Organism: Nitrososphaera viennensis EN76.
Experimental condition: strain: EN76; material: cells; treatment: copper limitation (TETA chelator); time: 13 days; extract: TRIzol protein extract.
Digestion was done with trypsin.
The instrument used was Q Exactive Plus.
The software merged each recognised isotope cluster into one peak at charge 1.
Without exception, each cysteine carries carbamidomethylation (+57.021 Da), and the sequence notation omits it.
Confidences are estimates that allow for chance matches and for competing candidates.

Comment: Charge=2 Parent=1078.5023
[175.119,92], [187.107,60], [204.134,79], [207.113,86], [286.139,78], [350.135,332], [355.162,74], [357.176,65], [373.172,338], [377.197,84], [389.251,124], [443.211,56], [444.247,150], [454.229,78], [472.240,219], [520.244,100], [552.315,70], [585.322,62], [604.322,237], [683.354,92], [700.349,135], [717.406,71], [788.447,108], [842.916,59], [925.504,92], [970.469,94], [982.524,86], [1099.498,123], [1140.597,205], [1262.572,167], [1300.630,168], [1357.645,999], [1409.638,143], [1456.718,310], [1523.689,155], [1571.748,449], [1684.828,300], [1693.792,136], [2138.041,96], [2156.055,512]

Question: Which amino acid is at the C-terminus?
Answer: K, that is, lysine.

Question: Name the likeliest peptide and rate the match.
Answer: AYDLGINFYETADMYGKGK [confident, 99%]

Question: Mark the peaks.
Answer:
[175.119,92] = ?, [187.107,60] = y2-17, [204.134,79] = y2, [207.113,86] = a2, [286.139,78] = int DLG, [350.135,332] = b3, [355.162,74] = ?, [357.176,65] = ?, [373.172,338] = ?, [377.197,84] = ?, [389.251,124] = y4, [443.211,56] = ?, [444.247,150] = ?, [454.229,78] = ?, [472.240,219] = ?, [520.244,100] = b5, [552.315,70] = y5, [585.322,62] = ?, [604.322,237] = ?, [683.354,92] = y6, [700.349,135] = ?, [717.406,71] = ?, [788.447,108] = ?, [842.916,59] = ?, [925.504,92] = ?, [970.469,94] = y9, [982.524,86] = ?, [1099.498,123] = y10, [1140.597,205] = ?, [1262.572,167] = y11, [1300.630,168] = ?, [1357.645,999] = ?, [1409.638,143] = y12, [1456.718,310] = ?, [1523.689,155] = y13, [1571.748,449] = ?, [1684.828,300] = ?, [1693.792,136] = y15, [2138.041,96] = ?, [2156.055,512] = ?

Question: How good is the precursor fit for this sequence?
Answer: We calculate m/z 1078.5039, so the error is -1.5 ppm.

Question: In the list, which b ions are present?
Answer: b3 and b5.